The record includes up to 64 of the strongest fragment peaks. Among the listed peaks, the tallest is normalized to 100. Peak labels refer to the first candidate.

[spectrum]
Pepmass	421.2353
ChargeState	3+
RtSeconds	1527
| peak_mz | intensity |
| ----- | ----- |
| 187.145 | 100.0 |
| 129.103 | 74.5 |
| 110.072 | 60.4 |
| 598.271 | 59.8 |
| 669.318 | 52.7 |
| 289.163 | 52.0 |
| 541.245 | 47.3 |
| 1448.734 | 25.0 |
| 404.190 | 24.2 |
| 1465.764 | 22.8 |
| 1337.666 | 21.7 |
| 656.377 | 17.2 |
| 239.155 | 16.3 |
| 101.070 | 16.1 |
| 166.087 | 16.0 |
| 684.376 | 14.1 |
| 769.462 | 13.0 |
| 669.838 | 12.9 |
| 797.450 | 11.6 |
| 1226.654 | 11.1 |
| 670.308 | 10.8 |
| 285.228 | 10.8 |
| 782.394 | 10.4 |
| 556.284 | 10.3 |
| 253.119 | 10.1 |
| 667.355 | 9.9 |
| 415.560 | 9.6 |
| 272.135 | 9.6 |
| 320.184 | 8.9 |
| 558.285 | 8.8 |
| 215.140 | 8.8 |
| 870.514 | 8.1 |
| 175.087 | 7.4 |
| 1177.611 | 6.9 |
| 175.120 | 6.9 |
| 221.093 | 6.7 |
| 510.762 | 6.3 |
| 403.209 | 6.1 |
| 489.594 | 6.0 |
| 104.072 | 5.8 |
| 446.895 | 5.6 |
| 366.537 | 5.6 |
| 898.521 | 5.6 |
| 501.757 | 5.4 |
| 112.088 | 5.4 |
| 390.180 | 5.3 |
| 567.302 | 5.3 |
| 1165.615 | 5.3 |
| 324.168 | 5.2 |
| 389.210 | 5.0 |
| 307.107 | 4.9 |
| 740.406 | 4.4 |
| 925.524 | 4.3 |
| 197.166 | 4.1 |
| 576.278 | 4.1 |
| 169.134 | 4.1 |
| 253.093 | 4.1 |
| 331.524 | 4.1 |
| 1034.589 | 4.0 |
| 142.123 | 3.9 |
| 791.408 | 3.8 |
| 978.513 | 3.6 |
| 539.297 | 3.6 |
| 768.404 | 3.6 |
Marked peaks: [(166.09, "y1 +F"), (253.12, "y2 +S"), (390.18, "y3 +H"), (576.28, "y5 +SV"), (791.41, "y7 +SK"), (510.76, "y9(2+) +TQ"), (567.30, "y10(2+) +L"), (501.76, "y9-H2O(2+)"), (415.56, "prec-NH3(3+)"), (101.07, "imm. Q"), (110.07, "imm. H")]
Top hit: KLTQSKSVHSF
ID confidence: 90%
Modifications: none | Precursor mass error: +1.1 ppm | Explained intensity: 15% | Backbone bonds with an ion: 7 of 10 | Protein: FYVE, RhoGEF and PH domain-containing protein 4 (FGD4, Q96M96) | Organism: Homo sapiens | Observed mass: 1260.684 Da | Stretches of unproven order: T3-Q4, S5-K6, S7-V8

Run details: Sample organism: Homo sapiens. Experimental condition: extract: MHC class I immunoprecipitated peptides. No protease step here; the peptides were measured undigested. Spectra from orbitrap.